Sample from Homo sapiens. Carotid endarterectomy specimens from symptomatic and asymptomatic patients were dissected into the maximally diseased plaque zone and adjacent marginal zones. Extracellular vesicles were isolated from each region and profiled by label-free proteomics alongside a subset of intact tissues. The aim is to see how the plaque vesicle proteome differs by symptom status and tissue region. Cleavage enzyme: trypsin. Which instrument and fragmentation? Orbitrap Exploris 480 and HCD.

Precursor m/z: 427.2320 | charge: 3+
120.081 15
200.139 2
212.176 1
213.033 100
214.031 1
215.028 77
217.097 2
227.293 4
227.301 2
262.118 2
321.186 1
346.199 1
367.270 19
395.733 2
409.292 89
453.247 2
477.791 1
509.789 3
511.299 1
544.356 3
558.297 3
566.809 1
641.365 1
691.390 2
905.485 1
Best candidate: FNLDVM[+15.9949]GALRK
Match confidence: 0.90
PTMs: oxidation on M6
Formula: C56H94N16O16S
Calculated mass: 1278.6754 Da
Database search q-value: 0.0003
Protein's organism: Homo sapiens
Stretches of unproven order: G7-K11
Labelled peaks:
120.08 → Imm-F
200.14 → y3-NH3^2
262.12 → b2
346.20 → y6^2
395.73 → y7^2
453.25 → y8^2
477.79 → y9-CH4SO^2
509.79 → y9^2
544.36 → y5
566.81 → y10^2
691.39 → y6
905.49 → y8